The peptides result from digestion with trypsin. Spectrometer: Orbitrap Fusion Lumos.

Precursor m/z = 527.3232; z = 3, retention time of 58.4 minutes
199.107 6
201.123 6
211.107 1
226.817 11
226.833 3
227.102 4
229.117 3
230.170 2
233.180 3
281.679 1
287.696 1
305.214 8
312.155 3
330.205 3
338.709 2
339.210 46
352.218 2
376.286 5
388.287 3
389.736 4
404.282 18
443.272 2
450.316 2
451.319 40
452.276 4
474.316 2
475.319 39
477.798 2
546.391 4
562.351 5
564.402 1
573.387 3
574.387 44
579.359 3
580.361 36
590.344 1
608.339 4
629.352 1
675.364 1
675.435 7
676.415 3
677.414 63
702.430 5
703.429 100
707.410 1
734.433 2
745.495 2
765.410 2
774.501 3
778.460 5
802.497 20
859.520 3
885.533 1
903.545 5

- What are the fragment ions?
  internal-TP = 199.107 | internal-VT = 201.123 | internal-VE-18 = 211.107 | internal-PE = 227.102 | internal-VE = 229.117 | y2-18^2 = 281.679 | cleaved tag = 305.214 | y3-18^2 = 330.205 | y3^2 = 339.210 | a1 = 376.286 | y4^2 = 389.736 | b1 = 404.282 | y1 = 451.319 | b2 = 475.319 | a3 = 546.391 | y2-18 = 562.351 | b3 = 574.387 | y2 = 580.361 | a4 = 675.435 | y3 = 677.414 | b4 = 703.429 | a5 = 774.501 | y4 = 778.460 | b5 = 802.497 | y5-18 = 859.520 | b6-18 = 885.533 | b6 = 903.545

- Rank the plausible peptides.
  #1 (+304.21)-VAVEVTPEK(+304.21), probability 99%

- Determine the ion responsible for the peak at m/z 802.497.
  The peak at m/z 802.497 belongs to b5, i.e. the first 5 residues (VAVEV), charge 1+.

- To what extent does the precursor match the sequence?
  The calculated m/z equals 527.3232; accordingly, the error equals 0.0 ppm.